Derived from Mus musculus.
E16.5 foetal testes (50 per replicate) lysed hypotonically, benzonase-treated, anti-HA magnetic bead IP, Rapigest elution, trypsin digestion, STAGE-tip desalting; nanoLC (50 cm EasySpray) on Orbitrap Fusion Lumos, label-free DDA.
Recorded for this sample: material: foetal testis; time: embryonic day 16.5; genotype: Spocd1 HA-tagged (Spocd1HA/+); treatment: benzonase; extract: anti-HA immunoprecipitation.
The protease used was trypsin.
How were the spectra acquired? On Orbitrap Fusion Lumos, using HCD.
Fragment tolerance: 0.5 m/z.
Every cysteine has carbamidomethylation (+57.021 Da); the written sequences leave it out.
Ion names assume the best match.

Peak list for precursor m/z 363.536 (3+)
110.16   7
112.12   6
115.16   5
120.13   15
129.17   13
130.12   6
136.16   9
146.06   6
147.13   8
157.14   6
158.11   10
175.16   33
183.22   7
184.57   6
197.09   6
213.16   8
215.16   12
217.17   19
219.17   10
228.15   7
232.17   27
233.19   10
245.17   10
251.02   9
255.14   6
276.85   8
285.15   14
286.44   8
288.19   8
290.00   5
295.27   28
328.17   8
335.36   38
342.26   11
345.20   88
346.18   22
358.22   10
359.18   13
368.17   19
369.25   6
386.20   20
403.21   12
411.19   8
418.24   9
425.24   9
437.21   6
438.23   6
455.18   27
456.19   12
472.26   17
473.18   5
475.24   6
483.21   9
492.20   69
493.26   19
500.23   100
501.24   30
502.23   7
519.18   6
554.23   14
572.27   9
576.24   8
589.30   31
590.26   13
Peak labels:
m/z 120.13: F immonium
m/z 129.17: a1+
m/z 158.11: y1-NH3+
m/z 175.16: y1+
m/z 228.15: b2+
m/z 232.17: y2+
m/z 285.15: b3+
m/z 295.27: y5++
m/z 328.17: y3-NH3+
m/z 345.20: y3+
m/z 368.17: b4-H2O+
m/z 386.20: b4+
m/z 403.21: y7++
m/z 475.24: y4-NH3+
m/z 492.20: y4+
m/z 493.26: y4+ M+1
m/z 500.23: b5+
m/z 501.24: b5+ M+1
m/z 589.30: y5+
m/z 590.26: y5+ M+1
Match: RAGTNPFIGR (0.99)
PTMs: none
Matched intensity: 56%
Backbone bonds with an ion: 8 of 9
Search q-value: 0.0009
From protein: SPARC-related modular calcium-binding protein 1 (Smoc1, Q8BLY1)
Taxon: Mus musculus
Precursor neutral mass: 1087.586 Da